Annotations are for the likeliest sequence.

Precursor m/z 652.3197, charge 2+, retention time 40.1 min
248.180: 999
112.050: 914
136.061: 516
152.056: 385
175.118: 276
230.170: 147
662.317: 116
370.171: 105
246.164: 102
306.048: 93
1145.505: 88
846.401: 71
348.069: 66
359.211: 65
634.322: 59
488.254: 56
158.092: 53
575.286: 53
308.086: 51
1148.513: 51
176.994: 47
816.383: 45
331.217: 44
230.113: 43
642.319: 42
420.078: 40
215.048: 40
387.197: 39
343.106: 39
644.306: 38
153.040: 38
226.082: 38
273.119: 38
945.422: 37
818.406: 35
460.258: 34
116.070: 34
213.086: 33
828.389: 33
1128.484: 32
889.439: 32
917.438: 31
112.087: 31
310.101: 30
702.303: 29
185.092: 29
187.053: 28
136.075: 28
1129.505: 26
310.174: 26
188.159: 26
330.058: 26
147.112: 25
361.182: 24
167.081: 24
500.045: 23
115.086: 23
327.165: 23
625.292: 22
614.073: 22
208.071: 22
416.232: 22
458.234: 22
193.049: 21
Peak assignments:
175.118 → y1
387.197 → y3
458.234 → y4
642.319 → y6
816.383 → y8
945.422 → y9
359.211 → b1
488.254 → b2
575.286 → b3
662.317 → b4
846.401 → b6
917.438 → b7
158.092 → y1-NH3
273.119 → y2-NH3
370.171 → y3-NH3
625.292 → y6-NH3
644.306 → b4-H2O
828.389 → b6-H2O
331.217 → a1
460.258 → a2
634.322 → a4
818.406 → a6
889.439 → a7
112.087 → imm(R-NH3)
230.170 → whole tag
Interpretation: [TMT6plex]-EESSPSAPDR - secure, 99%
Formula: C50[13C]4H87N14[15N]O22 | Precursor error: -0.5 ppm | Matched intensity: 27% | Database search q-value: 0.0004 | Protein match: EF-hand calcium-binding domain-containing protein 4B (CRACR2A, Q9BSW2) | Protein positions: 535-544

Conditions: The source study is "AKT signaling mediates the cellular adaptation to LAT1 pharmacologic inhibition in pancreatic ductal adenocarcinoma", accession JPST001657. Organism: Homo sapiens. Protein cleavage by trypsin. The measurements were made on Q Exactive.